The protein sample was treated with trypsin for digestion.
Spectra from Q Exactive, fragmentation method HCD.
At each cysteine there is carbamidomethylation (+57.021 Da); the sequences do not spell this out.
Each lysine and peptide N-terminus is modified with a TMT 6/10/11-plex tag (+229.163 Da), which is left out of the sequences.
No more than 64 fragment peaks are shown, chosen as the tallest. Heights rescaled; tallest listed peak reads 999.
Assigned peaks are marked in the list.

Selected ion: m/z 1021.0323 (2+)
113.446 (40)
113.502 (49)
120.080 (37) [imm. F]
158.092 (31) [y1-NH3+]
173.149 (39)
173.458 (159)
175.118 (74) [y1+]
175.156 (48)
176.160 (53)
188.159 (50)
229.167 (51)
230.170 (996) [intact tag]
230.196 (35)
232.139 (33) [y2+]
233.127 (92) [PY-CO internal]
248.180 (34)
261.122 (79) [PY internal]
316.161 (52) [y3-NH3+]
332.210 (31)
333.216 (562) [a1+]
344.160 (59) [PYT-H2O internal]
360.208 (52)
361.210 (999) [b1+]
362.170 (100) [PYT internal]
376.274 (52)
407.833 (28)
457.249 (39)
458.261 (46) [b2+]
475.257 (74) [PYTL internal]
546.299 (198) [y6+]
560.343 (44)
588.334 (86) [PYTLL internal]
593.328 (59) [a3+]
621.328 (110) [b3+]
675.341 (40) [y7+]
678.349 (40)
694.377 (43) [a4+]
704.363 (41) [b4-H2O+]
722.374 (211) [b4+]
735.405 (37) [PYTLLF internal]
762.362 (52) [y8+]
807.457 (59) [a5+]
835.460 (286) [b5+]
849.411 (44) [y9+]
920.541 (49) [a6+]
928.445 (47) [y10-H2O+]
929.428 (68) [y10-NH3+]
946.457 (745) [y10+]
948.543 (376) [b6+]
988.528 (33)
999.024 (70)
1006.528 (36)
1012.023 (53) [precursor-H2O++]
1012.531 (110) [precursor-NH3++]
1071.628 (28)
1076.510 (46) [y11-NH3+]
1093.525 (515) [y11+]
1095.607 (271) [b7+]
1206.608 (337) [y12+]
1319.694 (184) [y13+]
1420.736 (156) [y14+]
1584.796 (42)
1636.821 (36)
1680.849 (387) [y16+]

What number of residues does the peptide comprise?
Length: 17 residues.

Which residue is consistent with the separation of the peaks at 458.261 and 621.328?
gap=163.067; residue=tyrosine (Y); residue mass=163.063

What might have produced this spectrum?
- MPYTLLFPSSEGGVTGR 99%

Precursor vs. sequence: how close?
Calculation gives m/z 1021.0349, hence an error of -2.6 ppm.

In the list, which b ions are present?
b1, b2, b3, b4, b5, b6 and b7.